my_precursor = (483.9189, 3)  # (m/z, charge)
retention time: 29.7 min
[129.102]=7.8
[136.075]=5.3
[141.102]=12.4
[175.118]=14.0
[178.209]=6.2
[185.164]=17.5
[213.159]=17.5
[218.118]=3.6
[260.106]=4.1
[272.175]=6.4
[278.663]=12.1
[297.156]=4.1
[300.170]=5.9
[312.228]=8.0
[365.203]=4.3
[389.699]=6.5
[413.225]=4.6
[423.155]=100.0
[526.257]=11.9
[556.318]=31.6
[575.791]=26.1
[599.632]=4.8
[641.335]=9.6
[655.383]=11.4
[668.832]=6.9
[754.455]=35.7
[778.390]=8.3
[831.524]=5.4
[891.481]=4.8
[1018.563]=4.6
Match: LWVC(+57.02)LHEVTHR
Estimated confidence: 0.99
Also possible: n/a
Modified residues: carbamidomethylation on C4; Formula: C65H100N20O16S; Matched intensity: 26%; Bond coverage: 8 of 10
Fragment matches: {"175.118": "y1+", "413.225": "y3+", "641.335": "y5+", "778.390": "y6+", "389.699": "y6++", "891.481": "y7+", "526.257": "y8++", "575.791": "y9++", "668.832": "y10++", "300.170": "b2+", "272.175": "a2+"}

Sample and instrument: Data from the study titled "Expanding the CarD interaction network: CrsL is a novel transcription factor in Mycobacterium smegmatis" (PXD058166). Sample origin: Mycolicibacterium smegmatis. Sample details: material: cells; genotype: wild type (untagged); time: stationary phase (24 h); medium: Middlebrook 7H9 with 0.2% glycerol and 0.05% Tween 80; extract: anti-FLAG immunoprecipitation eluate. Peptides were produced with trypsin as the protease. Run on Orbitrap Fusion Lumos, fragmented with HCD.